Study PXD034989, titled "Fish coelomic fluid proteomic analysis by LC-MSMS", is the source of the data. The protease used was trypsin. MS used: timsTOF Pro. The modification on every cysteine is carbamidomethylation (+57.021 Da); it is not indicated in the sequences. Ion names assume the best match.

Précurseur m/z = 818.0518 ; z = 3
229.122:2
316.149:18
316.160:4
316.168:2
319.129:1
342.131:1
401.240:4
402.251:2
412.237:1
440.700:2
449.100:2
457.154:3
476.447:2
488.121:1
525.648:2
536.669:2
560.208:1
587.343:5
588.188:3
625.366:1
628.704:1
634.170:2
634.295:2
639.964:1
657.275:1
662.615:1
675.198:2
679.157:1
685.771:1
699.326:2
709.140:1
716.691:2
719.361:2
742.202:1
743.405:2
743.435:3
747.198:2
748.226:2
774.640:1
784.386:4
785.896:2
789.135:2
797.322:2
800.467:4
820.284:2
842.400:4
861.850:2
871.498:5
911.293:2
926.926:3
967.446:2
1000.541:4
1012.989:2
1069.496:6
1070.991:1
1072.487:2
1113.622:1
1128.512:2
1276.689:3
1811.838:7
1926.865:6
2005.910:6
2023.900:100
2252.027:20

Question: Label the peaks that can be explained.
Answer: {"587.343": "y5", "743.435": "y6", "800.467": "y7", "871.498": "y8", "1000.541": "y9", "1113.622": "y10", "1276.689": "y11", "784.386": "y13 2+", "1811.838": "y15", "1926.865": "y16", "2023.900": "y17", "2252.027": "y19", "316.149": "b3", "2005.910": "y17-H2O", "342.131": "int. PDE", "457.154": "int. PDED", "748.226": "int. PDEDMC"}

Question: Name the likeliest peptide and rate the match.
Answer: TVDIPDEDMCYIEAGRPETIK [confident]

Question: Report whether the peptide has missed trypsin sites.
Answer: Missed sites: 0.

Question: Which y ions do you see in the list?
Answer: y5, y6, y7, y8, y9, y10, y11, y13, y15, y16, y17 and y19.

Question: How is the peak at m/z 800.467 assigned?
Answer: Peak m/z 800.467 -> y7: the last 7 residues (GRPETIK), charge 1+.

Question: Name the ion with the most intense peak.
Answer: Ion: y17. m/z: 2023.900. Corresponds to the last 17 residues (PDEDMCYIEAGRPETIK), charge 1+.